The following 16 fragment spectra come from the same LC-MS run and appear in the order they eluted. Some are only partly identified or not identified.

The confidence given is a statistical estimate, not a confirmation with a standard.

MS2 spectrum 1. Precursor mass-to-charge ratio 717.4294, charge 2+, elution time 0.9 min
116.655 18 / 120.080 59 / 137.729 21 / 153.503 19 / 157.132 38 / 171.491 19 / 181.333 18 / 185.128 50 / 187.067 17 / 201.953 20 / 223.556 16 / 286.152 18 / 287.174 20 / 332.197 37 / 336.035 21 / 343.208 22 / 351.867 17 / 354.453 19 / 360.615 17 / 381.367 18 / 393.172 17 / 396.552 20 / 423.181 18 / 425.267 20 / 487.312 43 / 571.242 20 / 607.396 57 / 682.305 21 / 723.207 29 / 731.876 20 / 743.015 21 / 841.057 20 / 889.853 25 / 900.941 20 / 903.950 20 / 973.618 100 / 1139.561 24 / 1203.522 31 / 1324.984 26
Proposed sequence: LAFEPGVIPELLK[Label:13C(6)15N(2)] (tentative, 60%); alternatively none of these (tentative, 40%)
Measured neutral mass: 1432.844 Da
Explained peaks: 973.618 y9, 120.080 imm(F), 607.396 y5, 185.128 b2, 487.312 y9(2+), 157.132 a2, 332.197 b3

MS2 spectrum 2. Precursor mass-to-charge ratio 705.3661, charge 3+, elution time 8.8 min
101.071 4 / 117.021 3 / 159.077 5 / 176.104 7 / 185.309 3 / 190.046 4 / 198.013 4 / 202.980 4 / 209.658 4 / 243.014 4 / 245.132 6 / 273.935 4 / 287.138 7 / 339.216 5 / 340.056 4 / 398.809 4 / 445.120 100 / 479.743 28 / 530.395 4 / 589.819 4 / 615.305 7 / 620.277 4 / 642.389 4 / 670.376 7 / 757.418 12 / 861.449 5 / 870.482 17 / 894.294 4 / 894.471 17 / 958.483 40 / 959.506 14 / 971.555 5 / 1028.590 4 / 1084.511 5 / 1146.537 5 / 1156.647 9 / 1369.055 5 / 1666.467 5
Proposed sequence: K[Label:13C(6)15N(2)]FTGEVSLTGQPFVM[Oxidation]EPSK[Label:13C(6)15N(2)] (tentative, 60%); alternatively none of these (tentative, 40%)
Measured neutral mass: 2113.076 Da
Explained peaks: 958.483 y8, 479.743 y8(2+), 870.482 b8, 670.376 b6, 287.138 internal TGQ, 339.216 y3, 620.277 internal PFVM[Oxidation]E, 101.071 imm(Q)

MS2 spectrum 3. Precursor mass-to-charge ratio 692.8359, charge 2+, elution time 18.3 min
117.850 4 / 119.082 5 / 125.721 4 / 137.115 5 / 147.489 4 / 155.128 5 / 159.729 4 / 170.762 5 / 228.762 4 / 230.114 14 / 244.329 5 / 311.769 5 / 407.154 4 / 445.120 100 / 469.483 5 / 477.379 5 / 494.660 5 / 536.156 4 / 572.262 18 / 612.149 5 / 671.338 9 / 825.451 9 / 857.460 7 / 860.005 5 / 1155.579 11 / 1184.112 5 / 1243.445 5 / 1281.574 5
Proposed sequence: TQEQQVVAAC[Carbamidomethyl]DK[Label:13C(6)15N(2)] (fair, 80%); alternatively none of these (speculative, 20%)
Measured neutral mass: 1383.657 Da
Explained peaks: 572.262 y5, 230.114 b2, 671.338 y6, 137.115 y1-18, 155.128 y1

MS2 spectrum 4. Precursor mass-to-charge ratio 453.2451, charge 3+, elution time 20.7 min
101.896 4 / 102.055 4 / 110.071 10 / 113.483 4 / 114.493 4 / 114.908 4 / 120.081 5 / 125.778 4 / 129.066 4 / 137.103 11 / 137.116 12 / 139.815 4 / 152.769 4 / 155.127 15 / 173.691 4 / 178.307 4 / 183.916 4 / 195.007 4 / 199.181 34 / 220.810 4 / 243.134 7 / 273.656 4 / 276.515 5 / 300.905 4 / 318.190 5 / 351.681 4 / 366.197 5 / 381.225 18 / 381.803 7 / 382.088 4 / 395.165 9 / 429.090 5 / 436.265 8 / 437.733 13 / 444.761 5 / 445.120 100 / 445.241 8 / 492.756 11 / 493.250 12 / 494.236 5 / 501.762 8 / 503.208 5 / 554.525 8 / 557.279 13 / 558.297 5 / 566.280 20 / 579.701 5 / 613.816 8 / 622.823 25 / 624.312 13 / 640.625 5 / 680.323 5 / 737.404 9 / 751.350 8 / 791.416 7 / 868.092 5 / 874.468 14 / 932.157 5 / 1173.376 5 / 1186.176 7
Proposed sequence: IIEQHINEPEK[Label:13C(6)15N(2)] (firm, 99%)
Formula: C53[13C]6H96N14[15N]2O20
Explained intensity: 43%
Cleavages seen: 8 of 10
Measured neutral mass: 1356.713 Da
Explained peaks: 199.181 a2, 622.823 y10(2+), 566.280 y9(2+), 381.225 y3, 155.127 y1, 874.468 y7, 437.733 y7(2+), 557.279 y9-18(2+), 624.312 y5, 137.116 y1-18, 493.250 y8-17(2+), 492.756 y8-18(2+), 110.071 imm(H), 737.404 y6, 613.816 y10-18(2+), 501.762 y8(2+), 494.236 internal HINE, 102.055 imm(E)

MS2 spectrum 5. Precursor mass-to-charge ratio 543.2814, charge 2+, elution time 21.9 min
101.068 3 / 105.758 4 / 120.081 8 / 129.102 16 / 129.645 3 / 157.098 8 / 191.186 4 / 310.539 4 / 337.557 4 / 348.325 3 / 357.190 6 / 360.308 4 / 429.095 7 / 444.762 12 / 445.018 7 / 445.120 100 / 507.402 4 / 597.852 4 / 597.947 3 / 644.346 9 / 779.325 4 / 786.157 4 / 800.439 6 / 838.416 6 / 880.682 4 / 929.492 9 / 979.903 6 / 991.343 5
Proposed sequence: GVEGVTSVSDK[Label:13C(6)15N(2)] (speculative, 30%); alternatively none of these (fair, 70%)
Measured neutral mass: 1084.548 Da
Explained peaks: 129.102 a2, 644.346 y6, 157.098 b2, 800.439 y8, 357.190 y3

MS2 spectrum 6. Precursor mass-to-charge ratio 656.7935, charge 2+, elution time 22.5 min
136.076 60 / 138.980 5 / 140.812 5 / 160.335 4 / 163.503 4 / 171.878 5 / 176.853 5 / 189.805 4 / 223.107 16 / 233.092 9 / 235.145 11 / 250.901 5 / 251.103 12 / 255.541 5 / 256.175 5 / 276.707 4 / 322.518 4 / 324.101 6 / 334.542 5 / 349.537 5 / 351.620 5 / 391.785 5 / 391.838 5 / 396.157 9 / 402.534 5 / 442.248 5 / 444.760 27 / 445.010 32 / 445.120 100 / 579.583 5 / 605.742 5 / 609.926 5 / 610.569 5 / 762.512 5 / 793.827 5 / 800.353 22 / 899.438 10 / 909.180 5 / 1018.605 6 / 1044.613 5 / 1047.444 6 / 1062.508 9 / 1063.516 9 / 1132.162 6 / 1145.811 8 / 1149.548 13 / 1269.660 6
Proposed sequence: YSYVDENGETK[Label:13C(6)15N(2)] (fair, 70%); alternatively none of these (speculative, 30%)
Measured neutral mass: 1311.572 Da
Explained peaks: 136.076 imm(Y), 800.353 y7, 223.107 a2, 251.103 b2, 396.157 b3-18, 233.092 b2-18, 442.248 y4, 256.175 y2

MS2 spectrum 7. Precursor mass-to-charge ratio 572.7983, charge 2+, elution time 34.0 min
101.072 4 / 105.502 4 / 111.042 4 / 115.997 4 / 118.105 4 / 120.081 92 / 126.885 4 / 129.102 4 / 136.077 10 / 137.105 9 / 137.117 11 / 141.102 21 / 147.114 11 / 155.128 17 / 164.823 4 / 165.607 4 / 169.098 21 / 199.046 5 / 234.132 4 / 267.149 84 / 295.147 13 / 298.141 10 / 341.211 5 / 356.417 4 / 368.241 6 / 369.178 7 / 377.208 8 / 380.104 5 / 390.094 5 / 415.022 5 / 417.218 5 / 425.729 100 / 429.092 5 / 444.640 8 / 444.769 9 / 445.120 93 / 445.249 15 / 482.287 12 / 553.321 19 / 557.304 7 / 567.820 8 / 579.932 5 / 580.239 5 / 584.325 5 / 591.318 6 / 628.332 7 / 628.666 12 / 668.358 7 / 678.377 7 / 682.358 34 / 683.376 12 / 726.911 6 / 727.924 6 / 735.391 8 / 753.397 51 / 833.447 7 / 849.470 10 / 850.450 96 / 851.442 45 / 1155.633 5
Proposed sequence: FFPAEANGGVK[Label:13C(6)15N(2)] (firm, 99%)
Formula: C47[13C]6H77N11[15N]2O15
Explained intensity: 61%
Cleavages seen: 7 of 10
Measured neutral mass: 1143.582 Da
Explained peaks: 425.729 y9(2+), 850.450 y9, 120.081 imm(F), 267.149 a2, 753.397 y8, 682.358 y7, 141.102 internal PA-28, 169.098 internal PA, 553.321 y6, 155.128 y1, 295.147 b2, 482.287 y5, 137.117 y1-18, 298.141 internal PAE, 377.208 y8(2+), 735.391 y8-18, 369.178 internal PAEA, 368.241 y4, 417.218 y9-17(2+)

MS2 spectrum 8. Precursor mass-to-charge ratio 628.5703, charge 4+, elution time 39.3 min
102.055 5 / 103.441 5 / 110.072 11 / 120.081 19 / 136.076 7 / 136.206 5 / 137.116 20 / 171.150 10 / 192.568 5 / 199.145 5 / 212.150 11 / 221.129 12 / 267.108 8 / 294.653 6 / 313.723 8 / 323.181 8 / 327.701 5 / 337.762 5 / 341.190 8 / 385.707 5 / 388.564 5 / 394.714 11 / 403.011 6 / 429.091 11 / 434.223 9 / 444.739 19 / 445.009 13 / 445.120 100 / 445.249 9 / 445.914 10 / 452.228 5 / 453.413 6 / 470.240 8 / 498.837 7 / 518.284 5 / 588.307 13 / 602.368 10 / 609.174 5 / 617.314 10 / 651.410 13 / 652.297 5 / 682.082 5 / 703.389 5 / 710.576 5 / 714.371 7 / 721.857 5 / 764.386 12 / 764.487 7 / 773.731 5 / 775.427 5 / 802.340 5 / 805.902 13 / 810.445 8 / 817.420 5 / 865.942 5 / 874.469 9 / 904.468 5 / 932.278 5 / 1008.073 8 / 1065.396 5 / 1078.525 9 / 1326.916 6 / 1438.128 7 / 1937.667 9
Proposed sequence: GK[Label:13C(6)15N(2)]EQHVTIPAHQVNAEFFEEGK[Label:13C(6)15N(2)] (good, 90%)
Formula: C99[13C]12H167N27[15N]4O35
Explained intensity: 31%
Cleavages seen: 11 of 21
Measured neutral mass: 2510.252 Da
Explained peaks: 120.081 imm(F), 588.307 b5, 805.902 y14(2+), 764.386 y6, 212.150 y2, 110.072 imm(H), 394.714 b7(2+), 617.314 y5, 1078.525 y9, 434.223 b4-17, 874.469 b16(2+), 341.190 y3, 323.181 b3, 470.240 y4, 294.653 b5(2+), 865.942 b16-17(2+), 102.055 imm(E), 385.707 b7-18(2+), 721.857 y12(2+), 904.468 y16-17(2+), 452.228 y4-18

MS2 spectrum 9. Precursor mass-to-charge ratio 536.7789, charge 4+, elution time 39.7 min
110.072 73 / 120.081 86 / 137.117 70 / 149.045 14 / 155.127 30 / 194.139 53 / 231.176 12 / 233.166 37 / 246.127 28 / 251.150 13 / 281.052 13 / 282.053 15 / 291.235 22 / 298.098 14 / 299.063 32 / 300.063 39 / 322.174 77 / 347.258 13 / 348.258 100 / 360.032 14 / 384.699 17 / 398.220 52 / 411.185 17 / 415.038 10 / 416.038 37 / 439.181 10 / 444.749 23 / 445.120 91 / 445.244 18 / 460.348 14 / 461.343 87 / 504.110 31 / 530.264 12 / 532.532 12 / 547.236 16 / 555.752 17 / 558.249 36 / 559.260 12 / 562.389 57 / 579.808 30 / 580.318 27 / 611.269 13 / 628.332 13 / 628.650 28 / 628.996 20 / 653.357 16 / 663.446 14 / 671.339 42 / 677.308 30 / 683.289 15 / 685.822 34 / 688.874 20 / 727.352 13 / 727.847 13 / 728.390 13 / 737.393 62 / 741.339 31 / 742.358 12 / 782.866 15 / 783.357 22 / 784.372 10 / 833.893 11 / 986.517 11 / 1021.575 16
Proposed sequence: FLHC[Carbamidomethyl]LPAFHDDQTTLGK[Label:13C(6)15N(2)]K[Label:13C(6)15N(2)] (firm, 99%)
Formula: C84[13C]12H146N22[15N]4O27S
Explained intensity: 60%
Cleavages seen: 13 of 17
Measured neutral mass: 2143.086 Da
Explained peaks: 348.258 y3, 461.343 y4, 120.081 imm(F), 110.072 imm(H), 137.117 y1-18, 737.393 y13(2+), 562.389 y5, 194.139 internal GK[Label:13C(6)15N(2)], 398.220 b3, 671.339 b5, 233.166 a2, 558.249 b4, 741.339 b12(2+), 155.127 y1, 579.808 y10(2+), 677.308 b11(2+), 628.650 y16(3+), 783.357 b13-17(2+), 291.235 y2, 688.874 y12(2+), 445.244 y8-17(2+), 411.185 internal LHC[Carbamidomethyl], 384.699 b6(2+), 782.866 b13-18(2+), 663.446 y6, 298.098 internal HC[Carbamidomethyl], 728.390 y13-18(2+), 251.150 internal LH, 532.532 p-17(4+), 231.176 y4(2+)

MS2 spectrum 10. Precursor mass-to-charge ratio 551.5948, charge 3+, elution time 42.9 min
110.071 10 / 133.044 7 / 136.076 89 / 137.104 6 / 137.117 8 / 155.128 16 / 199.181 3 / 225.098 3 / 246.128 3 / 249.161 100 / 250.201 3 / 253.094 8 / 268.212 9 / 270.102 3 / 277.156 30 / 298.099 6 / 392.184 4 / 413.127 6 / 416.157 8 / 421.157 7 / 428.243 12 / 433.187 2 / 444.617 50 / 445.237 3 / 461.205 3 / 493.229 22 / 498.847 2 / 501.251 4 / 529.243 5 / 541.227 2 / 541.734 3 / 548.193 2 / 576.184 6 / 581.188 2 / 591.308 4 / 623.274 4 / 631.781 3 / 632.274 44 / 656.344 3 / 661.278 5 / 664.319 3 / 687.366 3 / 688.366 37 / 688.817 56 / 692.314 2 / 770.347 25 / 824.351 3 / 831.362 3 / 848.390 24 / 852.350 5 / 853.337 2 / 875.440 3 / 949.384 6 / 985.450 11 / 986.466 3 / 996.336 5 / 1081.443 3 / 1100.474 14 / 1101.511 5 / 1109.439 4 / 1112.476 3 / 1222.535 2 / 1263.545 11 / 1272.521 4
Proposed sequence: LYIYDHC[Carbamidomethyl]PYC[Carbamidomethyl]LK[Label:13C(6)15N(2)] (firm, 99%)
Formula: C70[13C]6H109N15[15N]2O20S2
Explained intensity: 80%
Cleavages seen: 11 of 11
Measured neutral mass: 1651.763 Da
Explained peaks: 249.161 a2, 136.076 imm(Y), 688.817 y10(2+), 632.274 y9(2+), 688.366 y5, 277.156 b2, 770.347 y11(2+), 848.390 y6, 493.229 y7(2+), 155.128 y1, 1100.474 y8, 428.243 y3, 1263.545 y9, 985.450 y7, 110.071 imm(H), 268.212 y2, 137.117 y1-18, 416.157 internal YDH, 253.094 internal DH, 421.157 internal C[Carbamidomethyl]PY, 133.044 imm(C(cam)), 298.099 internal HC[Carbamidomethyl], 413.127 internal DHC[Carbamidomethyl], 529.243 internal IYDH, 392.184 internal IYD, 623.274 y9-18(2+), 591.308 y4, 831.362 y6-17, 541.734 y8-18(2+), 225.098 internal DH-28, 270.102 internal HC[Carbamidomethyl]-28, 250.201 y2-18, 581.188 internal C[Carbamidomethyl]PYC[Carbamidomethyl]

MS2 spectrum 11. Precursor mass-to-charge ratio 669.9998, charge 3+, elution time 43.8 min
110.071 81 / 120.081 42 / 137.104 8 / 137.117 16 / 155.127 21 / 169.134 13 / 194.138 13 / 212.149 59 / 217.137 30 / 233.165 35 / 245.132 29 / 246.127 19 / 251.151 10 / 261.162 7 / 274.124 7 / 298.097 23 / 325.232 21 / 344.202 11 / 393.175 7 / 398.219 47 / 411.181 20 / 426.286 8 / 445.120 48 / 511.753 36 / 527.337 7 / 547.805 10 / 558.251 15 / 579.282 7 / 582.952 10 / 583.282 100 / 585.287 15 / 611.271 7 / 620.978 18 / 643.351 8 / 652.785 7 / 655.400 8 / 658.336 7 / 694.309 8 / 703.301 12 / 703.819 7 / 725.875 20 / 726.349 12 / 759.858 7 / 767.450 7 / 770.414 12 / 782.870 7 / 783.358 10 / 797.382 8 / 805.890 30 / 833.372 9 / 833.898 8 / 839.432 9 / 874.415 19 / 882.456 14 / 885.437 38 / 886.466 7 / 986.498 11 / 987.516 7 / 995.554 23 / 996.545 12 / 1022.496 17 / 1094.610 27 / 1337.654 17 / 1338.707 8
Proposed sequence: FLHC[Carbamidomethyl]LPAFHDDQTTLGK[Label:13C(6)15N(2)] (firm, 99%)
Formula: C84[13C]6H134N22[15N]2O26S
Explained intensity: 69%
Cleavages seen: 14 of 16
Measured neutral mass: 2006.978 Da
Explained peaks: 583.282 y15(3+), 110.071 imm(H), 212.149 y2, 398.219 b3, 120.081 imm(F), 885.437 y8, 511.753 y9(2+), 233.165 a2, 805.890 y14(2+), 298.097 internal HC[Carbamidomethyl], 155.127 y1, 325.232 y3, 725.875 y13(2+), 411.181 internal LHC[Carbamidomethyl], 246.127 internal C[Carbamidomethyl]L-28, 874.415 y15(2+), 620.978 y16(3+), 1337.654 y12, 1022.496 y9, 137.117 y1-18, 585.287 y10(2+), 558.251 b4, 194.138 y2-18, 770.414 y7, 986.498 b8, 783.358 b13-17(2+), 251.151 internal LH, 833.372 b14-18(2+), 839.432 b7, 797.382 y14-17(2+), 426.286 y4, 527.337 y5, 261.162 b2, 274.124 internal C[Carbamidomethyl]L

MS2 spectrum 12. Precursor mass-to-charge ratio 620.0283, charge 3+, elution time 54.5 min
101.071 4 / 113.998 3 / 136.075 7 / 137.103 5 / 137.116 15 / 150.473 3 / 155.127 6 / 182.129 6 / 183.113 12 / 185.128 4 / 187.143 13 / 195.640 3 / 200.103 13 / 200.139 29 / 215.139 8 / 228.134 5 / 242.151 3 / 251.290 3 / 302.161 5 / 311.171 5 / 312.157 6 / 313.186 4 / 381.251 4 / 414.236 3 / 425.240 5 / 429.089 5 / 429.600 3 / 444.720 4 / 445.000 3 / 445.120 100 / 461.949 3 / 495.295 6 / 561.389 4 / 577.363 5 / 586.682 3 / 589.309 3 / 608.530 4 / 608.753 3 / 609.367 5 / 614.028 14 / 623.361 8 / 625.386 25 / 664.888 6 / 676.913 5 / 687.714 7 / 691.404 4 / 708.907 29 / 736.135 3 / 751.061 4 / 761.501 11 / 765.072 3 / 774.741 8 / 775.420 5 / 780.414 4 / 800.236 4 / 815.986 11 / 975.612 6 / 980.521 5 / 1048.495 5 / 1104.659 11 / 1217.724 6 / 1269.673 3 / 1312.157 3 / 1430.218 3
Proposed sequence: QVTIAQLEDVK[Label:13C(6)15N(2)]PLLM[Oxidation]K[Label:13C(6)15N(2)] (good, 90%)
Formula: C70[13C]12H144N16[15N]4O25S
Explained intensity: 44%
Cleavages seen: 7 of 15
Measured neutral mass: 1857.063 Da
Explained peaks: 200.139 a2, 708.907 y12(2+), 625.386 y5, 137.116 y1-18, 614.028 p-18(3+), 761.501 y6, 815.986 y14(2+), 623.361 b6-18, 495.295 b5-18, 664.888 y11-17(2+), 1217.724 y10, 155.127 y1, 312.157 b3-17, 425.240 b4-17, 228.134 b2, 980.521 b9-18, 302.161 y2, 609.367 y10(2+), 577.363 y10-64(2+), 311.171 b3-18, 676.913 y12-64(2+), 313.186 internal IAQ, 101.071 a1, 381.251 y6(2+), 561.389 y5-64, 414.236 internal TIAQ

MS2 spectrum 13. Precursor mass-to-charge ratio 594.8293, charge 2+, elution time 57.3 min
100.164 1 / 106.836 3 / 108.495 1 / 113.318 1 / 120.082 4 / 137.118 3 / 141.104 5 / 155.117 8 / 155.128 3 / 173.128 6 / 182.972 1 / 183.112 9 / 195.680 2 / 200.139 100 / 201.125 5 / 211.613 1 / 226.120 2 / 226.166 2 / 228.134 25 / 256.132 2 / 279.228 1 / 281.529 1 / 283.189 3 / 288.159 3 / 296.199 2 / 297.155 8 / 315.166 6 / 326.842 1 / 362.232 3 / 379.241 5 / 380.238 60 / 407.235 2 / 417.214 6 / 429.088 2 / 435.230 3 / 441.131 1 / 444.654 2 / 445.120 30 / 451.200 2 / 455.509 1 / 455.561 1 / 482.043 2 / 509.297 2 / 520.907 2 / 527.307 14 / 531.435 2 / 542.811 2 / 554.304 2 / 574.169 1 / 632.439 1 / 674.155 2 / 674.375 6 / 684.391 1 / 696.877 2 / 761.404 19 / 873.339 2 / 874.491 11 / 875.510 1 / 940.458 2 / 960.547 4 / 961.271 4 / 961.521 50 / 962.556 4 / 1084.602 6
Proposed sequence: NISLSFFPGAK[Label:13C(6)15N(2)] (firm, 99%)
Formula: C50[13C]6H85N11[15N]2O15
Explained intensity: 71%
Cleavages seen: 9 of 10
Measured neutral mass: 1187.644 Da
Explained peaks: 200.139 a2, 380.238 y4, 961.521 y9, 228.134 b2, 761.404 y7, 527.307 y5, 874.491 y8, 183.112 internal IS-18, 297.155 b3-18, 674.375 y6, 315.166 b3, 173.128 internal IS-28, 201.125 internal IS, 120.082 imm(F), 283.189 y3, 137.118 y1-18, 155.128 y1, 226.166 y2, 226.120 internal PGA

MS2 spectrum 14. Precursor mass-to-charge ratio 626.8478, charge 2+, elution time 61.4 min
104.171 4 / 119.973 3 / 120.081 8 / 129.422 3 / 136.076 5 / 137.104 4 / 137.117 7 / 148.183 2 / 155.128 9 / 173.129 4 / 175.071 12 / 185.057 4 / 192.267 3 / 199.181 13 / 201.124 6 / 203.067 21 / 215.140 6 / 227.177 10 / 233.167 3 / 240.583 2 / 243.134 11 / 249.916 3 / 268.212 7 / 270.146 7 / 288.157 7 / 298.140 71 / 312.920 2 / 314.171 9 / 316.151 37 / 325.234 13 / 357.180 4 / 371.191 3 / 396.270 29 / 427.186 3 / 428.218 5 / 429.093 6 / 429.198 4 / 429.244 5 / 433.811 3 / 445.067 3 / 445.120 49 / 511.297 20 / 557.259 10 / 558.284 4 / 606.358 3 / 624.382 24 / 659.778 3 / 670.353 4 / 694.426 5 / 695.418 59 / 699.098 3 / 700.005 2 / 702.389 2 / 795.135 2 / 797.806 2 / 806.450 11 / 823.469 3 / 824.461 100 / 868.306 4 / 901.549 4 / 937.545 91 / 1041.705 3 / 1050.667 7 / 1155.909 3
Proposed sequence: DSILEAIDAGIK[Label:13C(6)15N(2)] (firm, 99%)
Formula: C48[13C]6H93N11[15N]2O20
Explained intensity: 77%
Cleavages seen: 10 of 11
Measured neutral mass: 1251.681 Da
Explained peaks: 824.461 y8, 937.545 y9, 298.140 b3-18, 695.418 y7, 316.151 b3, 396.270 y4, 624.382 y6, 203.067 b2, 511.297 y5, 199.181 internal IL-28, 325.234 y3, 175.071 a2, 806.450 y8-18, 243.134 internal LE, 227.177 internal IL, 314.171 internal LEA, 155.128 y1, 137.117 y1-18, 288.157 a3, 268.212 y2, 215.140 internal LE-28, 201.124 internal SI, 357.180 internal IDAG, 185.057 b2-18, 429.198 internal EAID, 173.129 internal SI-28, 558.284 b5, 371.191 internal AIDA

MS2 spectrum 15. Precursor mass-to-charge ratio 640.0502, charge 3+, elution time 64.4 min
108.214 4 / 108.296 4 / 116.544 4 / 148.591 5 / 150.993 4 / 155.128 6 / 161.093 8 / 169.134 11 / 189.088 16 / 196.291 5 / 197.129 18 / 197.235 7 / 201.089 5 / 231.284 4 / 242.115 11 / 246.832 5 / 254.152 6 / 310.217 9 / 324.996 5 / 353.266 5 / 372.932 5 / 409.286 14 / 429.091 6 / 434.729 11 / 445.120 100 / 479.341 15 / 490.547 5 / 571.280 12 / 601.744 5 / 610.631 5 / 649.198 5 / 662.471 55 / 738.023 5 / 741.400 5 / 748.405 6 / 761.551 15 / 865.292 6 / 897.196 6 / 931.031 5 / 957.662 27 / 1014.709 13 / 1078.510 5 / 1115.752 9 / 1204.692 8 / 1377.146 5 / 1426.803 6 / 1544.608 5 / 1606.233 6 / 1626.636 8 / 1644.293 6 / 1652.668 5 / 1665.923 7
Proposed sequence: TSAESILTTGPVVPVIVVK[Label:13C(6)15N(2)] (good, 90%)
Formula: C81[13C]6H152N18[15N]2O27
Explained intensity: 39%
Cleavages seen: 7 of 18
Measured neutral mass: 1917.129 Da
Explained peaks: 662.471 y6, 957.662 y9, 189.088 b2, 479.341 y9(2+), 761.551 y7, 409.286 internal VPVI, 571.280 b6-18, 242.115 b3-18, 310.217 internal PVI, 1115.752 y11, 161.093 a2, 155.128 y1, 254.152 internal GPV, 353.266 y3

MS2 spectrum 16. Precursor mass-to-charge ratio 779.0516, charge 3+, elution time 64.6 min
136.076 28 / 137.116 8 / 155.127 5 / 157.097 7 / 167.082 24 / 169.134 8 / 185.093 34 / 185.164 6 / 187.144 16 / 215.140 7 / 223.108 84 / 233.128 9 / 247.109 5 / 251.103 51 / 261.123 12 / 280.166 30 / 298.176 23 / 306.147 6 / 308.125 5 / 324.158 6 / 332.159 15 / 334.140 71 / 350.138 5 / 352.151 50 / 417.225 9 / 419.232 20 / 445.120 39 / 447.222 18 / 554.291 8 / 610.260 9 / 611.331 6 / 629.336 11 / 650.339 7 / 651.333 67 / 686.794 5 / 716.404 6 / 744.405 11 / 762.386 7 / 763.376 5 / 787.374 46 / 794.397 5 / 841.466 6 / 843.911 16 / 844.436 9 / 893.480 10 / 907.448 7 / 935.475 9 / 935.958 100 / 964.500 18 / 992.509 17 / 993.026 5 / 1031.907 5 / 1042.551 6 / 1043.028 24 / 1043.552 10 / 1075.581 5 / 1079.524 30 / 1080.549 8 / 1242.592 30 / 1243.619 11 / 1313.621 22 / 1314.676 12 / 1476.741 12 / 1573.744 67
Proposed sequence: SYTLPSLPYAYDALEPHFDK[Label:13C(6)15N(2)] (firm, 99%)
Formula: C104[13C]6H155N21[15N]2O33
Explained intensity: 77%
Cleavages seen: 12 of 19
Measured neutral mass: 2334.133 Da
Explained peaks: 935.958 y16(2+), 223.108 a2, 334.140 b3-18, 1573.744 y13, 651.333 y5, 251.103 b2, 352.151 b3, 787.374 y13(2+), 185.093 internal PS, 1242.592 y10, 1079.524 y9, 280.166 internal LPS-18, 136.076 imm(Y), 167.082 internal PS-18, 1043.028 y18(2+), 298.176 internal LPS, 1313.621 y11, 964.500 y8, 447.222 b4-18, 992.509 y17(2+), 187.144 internal TL-28, 843.911 y14(2+), 332.159 internal PYA, 261.123 internal PY, 233.128 internal PY-28, 417.225 y3, 137.116 y1-18, 215.140 internal TL, 157.097 internal PS-28, 324.158 a3, 155.127 y1

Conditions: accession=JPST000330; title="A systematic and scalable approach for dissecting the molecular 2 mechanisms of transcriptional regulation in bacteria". Species sampled: Escherichia coli. Digest: trypsin. The peptide ions were fragmented by HCD; the mass spectrometer was LTQ Orbitrap Elite.